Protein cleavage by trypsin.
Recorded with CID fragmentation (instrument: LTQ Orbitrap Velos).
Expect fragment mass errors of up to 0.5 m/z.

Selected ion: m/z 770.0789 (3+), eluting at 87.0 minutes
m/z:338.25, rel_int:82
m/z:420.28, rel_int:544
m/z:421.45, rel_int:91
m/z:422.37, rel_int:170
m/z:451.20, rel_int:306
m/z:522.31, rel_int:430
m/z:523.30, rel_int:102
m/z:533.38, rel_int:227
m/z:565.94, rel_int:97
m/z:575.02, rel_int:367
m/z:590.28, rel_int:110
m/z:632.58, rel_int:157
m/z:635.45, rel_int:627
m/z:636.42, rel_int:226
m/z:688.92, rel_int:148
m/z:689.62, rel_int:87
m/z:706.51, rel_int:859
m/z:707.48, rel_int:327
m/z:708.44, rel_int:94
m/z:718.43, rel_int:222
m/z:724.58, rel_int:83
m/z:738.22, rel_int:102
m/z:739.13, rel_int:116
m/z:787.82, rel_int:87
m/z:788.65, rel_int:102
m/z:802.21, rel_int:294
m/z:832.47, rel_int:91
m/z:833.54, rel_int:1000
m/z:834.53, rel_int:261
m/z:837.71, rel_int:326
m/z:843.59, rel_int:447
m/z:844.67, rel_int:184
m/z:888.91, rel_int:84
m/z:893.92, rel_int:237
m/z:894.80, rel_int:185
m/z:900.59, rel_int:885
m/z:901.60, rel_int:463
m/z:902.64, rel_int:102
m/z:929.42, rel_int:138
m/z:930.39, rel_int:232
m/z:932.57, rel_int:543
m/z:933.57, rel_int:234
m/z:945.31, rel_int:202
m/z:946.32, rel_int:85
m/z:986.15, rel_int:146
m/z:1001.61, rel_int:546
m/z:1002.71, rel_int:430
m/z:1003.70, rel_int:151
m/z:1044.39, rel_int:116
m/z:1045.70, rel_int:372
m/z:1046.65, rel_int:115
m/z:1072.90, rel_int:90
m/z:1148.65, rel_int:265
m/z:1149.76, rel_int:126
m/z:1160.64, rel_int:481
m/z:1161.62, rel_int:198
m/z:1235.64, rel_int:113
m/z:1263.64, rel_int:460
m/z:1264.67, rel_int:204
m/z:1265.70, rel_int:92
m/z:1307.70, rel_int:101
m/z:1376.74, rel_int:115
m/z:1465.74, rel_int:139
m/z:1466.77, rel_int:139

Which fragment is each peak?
{"b5": 833.54, "y8": 900.59, "y6": 706.51, "y5": 635.45, "y9": 1001.61, "b1": 420.28, "b6": 932.57, "b8": 1160.64, "y8+i": 901.60, "y11": 1263.64, "y7": 843.59, "y9+i": 1002.71, "y4": 522.31, "b7": 1045.70, "y10^2": 575.02, "y6+i": 707.48, "b13^2": 837.71, "y3": 451.20, "b12^2": 802.21, "y10": 1148.65, "b5+i": 834.53, "b14^2": 893.92, "b6+i": 933.57, "b2": 533.38, "y5+i": 636.42, "b4": 718.43, "y11+i": 1264.67, "y17^2": 945.31, "b8+i": 1161.62, "y7+i": 844.67, "y7^2 or y11^3": 422.37, "y11^2": 632.58, "y12^2": 688.92, "b16^2": 986.15, "b11+i": 1466.77, "b11": 1465.74, "b15^2": 929.42, "y10+i": 1149.76, "b7+i": 1046.65, "y12": 1376.74, "b3": 590.28, "y4+i": 523.30, "b9": 1307.70, "y10-H2O^2": 565.94, "b1+i": 421.45, "y16^2": 888.91, "b11-H2O^2": 724.58, "y2": 338.25}

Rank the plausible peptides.
[iTRAQ8plex]-DLGQDVIDFTGHALALYR
Certainty: high, 99%